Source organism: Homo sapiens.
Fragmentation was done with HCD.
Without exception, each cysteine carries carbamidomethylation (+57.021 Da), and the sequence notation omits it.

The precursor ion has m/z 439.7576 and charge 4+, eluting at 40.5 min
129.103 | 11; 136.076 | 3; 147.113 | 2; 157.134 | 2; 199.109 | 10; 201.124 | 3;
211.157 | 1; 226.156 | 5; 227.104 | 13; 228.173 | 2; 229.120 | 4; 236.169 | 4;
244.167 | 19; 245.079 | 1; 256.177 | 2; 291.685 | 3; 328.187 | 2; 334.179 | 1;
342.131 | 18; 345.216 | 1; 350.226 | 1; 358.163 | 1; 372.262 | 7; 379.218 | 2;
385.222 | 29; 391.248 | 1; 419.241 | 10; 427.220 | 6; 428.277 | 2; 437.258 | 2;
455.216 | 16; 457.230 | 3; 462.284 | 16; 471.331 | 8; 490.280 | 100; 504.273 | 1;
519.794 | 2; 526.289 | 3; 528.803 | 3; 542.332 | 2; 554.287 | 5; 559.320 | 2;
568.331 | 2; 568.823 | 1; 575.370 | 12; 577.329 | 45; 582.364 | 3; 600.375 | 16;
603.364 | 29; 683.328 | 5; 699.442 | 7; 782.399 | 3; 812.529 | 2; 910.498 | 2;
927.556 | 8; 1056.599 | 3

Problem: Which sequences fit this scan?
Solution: RVYALPEDLVEVKPK
Confidence in the match: secure, 99%

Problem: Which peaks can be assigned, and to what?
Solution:
129.103  y1-H2O
136.076  imm(Y)
147.113  y1
199.109  int(PE-CO)
201.124  int(DL-CO)
226.156  y2-H2O
227.104  int(PE)
228.173  int(VK)
229.120  int(DL)
236.169  y4 2+
244.167  y2
245.079  int(ED)
256.177  b2
291.685  y5-H2O 2+
328.187  int(DLV)
334.179  int(VYA)
342.131  int(PED)
350.226  y6 2+
358.163  int(EDL)
372.262  y3
385.222  y10 3+
391.248  a3
419.241  b3
455.216  int(LPED)
457.230  int(EDLV)
462.284  a4
471.331  y4
490.280  b4
519.794  y9-H2O 2+
528.803  y9 2+
554.287  int(PEDLV)
575.370  a5
577.329  y10 2+
582.364  y5-H2O
600.375  y5
603.364  b5
683.328  int(PEDLVE)
699.442  y6
812.529  y7
927.556  y8
1056.599  y9

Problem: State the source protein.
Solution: Plastin-3 (PLS3, P13797), residues 599 to 613.